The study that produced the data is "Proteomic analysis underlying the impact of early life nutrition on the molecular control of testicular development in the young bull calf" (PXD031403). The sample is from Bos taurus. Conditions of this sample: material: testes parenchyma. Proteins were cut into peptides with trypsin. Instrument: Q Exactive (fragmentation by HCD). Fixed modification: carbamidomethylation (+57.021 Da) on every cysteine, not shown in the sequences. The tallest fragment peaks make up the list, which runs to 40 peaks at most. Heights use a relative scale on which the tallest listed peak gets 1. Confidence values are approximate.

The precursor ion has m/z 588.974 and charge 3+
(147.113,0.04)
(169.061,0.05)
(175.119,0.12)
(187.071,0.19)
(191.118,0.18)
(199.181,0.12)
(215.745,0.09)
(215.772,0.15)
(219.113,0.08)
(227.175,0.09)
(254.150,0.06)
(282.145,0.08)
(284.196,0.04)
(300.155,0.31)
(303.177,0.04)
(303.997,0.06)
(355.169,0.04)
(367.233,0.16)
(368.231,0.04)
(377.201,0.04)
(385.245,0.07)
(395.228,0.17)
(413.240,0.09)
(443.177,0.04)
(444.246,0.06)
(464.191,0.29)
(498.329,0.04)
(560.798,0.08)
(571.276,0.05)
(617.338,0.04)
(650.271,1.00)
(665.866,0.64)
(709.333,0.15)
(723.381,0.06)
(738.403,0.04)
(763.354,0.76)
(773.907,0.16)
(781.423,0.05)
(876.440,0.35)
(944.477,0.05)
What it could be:
1) AFTDPLGLPDRPFYR (prob. 99%)
Mods: none; Monoisotopic mass: 1763.8995 Da; Explained intensity: 23%; Backbone bonds with an ion: 7 of 14; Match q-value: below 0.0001; Source protein: glutamate carboxypeptidase II (FOLH1, F1MUP1); Protein positions: 678-692
Peak assignments: 175.119 (y1 +R), 738.403 (y5), 560.798 (y9²⁺), 617.338 (y10²⁺ +L), 665.866 (y11²⁺ +P), 723.381 (y12²⁺ +D), 773.907 (y13²⁺ +T), 219.113 (b2 +AF), 191.118 (a2), 284.196 (internal LGL)